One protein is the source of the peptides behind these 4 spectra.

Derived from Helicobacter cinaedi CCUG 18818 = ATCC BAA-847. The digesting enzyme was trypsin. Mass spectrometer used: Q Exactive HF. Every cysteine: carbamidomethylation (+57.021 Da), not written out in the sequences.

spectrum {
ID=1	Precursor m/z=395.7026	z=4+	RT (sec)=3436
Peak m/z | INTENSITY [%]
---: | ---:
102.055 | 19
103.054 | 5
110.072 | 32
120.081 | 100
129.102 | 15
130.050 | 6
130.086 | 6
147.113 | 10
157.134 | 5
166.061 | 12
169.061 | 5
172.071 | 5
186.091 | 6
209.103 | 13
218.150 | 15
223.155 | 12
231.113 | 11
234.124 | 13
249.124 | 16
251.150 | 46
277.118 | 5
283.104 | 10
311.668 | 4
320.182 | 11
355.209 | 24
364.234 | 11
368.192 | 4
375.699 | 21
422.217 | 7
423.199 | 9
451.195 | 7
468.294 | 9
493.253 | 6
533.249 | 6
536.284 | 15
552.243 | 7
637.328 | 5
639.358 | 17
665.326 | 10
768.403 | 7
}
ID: LHIDGEFEGNIHAK
Match probability: 0.99
Ions assigned:
120.081	imm F
251.150	b2
110.072	imm H
355.209	y3
375.699	y7-H2O++
102.055	imm E
639.358	y6
249.124	internal EF-CO
129.102	y1-H2O
218.150	y2
536.284	b5
209.103	internal HA
223.155	a2
364.234	b3
320.182	y6++
665.326	b6
147.113	y1
423.199	internal HIDG
468.294	y4
768.403	y7
422.217	internal GNIH
130.086	y1-NH3
172.071	internal GN
277.118	internal EF
637.328	a6
311.668	y6-NH3++

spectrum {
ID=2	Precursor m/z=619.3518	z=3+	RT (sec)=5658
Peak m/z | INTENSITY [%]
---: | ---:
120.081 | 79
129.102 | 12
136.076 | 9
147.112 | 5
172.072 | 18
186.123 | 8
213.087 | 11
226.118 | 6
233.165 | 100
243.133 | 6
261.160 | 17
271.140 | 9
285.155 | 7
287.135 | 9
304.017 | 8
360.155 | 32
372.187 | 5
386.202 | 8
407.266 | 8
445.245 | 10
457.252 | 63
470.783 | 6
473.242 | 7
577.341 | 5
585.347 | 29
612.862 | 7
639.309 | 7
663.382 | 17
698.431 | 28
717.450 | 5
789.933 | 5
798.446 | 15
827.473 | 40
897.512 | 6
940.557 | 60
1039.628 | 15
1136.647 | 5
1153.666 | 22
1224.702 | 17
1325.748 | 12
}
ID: FIGNVTANVLEIKPQGR
Match probability: 0.99
Ions assigned:
233.165	a2
120.081	imm F
457.252	y4
940.557	y8
827.473	y7
585.347	y5
698.431	y6
1153.666	y10
172.072	internal GN
261.160	b2
663.382	y12++
1224.702	y11
1039.628	y9
798.446	y15++
1325.748	y12
287.135	internal TAN
271.140	internal GNV
386.202	internal NVTA
285.155	internal IGN
612.862	y11++
226.118	internal PQ
243.133	internal LE
470.783	y8++
789.933	y15-NH3++
577.341	y10++
372.187	internal GNVT
1136.647	y10-NH3

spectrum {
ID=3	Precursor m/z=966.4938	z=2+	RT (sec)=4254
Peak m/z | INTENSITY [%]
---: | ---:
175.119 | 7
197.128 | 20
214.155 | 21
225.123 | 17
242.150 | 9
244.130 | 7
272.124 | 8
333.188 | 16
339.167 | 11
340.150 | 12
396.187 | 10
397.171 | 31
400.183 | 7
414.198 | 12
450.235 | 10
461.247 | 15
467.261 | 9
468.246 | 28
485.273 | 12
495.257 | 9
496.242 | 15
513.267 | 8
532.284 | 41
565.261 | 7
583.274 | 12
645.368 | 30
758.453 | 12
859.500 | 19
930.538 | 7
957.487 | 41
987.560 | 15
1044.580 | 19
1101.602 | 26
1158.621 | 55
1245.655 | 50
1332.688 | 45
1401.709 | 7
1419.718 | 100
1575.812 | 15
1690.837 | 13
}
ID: QLDGVSSSGGGGATIIAQGTR
Match probability: 0.99
Ions assigned:
1419.718	y16
1158.621	y13
1245.655	y14
1332.688	y15
532.284	y5
957.487	prec-H2O++
397.171	b4-NH3
645.368	y6
1101.602	y12
214.155	a2
1044.580	y11
859.500	y8
225.123	b2-NH3
333.188	y3
1575.812	y18
461.247	y4
496.242	b5-NH3
987.560	y10
1690.837	y19
758.453	y7
340.150	b3-NH3
485.273	y10-H2O++
583.274	b6-NH3
414.198	b4
339.167	b3-H2O
396.187	b4-H2O
242.150	b2
495.257	b5-H2O
272.124	internal DGV
513.267	b5
930.538	y9
244.130	internal GVS
175.119	y1
1401.709	y16-H2O

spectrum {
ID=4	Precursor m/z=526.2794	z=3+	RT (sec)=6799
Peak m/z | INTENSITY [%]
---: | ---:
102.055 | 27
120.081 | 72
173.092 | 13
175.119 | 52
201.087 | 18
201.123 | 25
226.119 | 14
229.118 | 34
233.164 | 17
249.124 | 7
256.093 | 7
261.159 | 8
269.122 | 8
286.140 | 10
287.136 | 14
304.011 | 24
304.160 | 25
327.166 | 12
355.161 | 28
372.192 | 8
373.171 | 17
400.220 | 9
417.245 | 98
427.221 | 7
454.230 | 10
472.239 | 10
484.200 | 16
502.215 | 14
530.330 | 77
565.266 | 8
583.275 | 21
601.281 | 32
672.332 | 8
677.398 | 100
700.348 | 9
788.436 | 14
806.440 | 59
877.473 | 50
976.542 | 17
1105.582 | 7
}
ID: VEGSVEVAEFIIER
Match probability: 0.99
Ions assigned:
677.398	y5
417.245	y3
530.330	y4
120.081	imm F
806.440	y6
175.119	y1
877.473	y7
229.118	b2
601.281	b6
355.161	b4-H2O
102.055	imm E
201.123	a2
304.160	y2
583.275	b6-H2O
201.087	internal AE
233.164	internal FI-CO
373.171	b4
976.542	y8
287.136	y2-NH3
788.436	y6-H2O
173.092	internal AE-CO
472.239	b5
286.140	b3
454.230	b5-H2O
700.348	b7
400.220	y3-NH3
261.159	internal FI
1105.582	y9

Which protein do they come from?
Polymer-forming cytoskeletal family protein (HCBAA847_1383, A0AAI8MN37).

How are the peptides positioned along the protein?
QLDGVSSSGGGGATIIAQGTR (10-30), LHIDGEFEGNIHAK (41-54), FIGNVTANVLEIKPQGR (80-96), VEGSVEVAEFIIER (97-110).

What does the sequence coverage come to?
66 of the 140 residues, or 47%.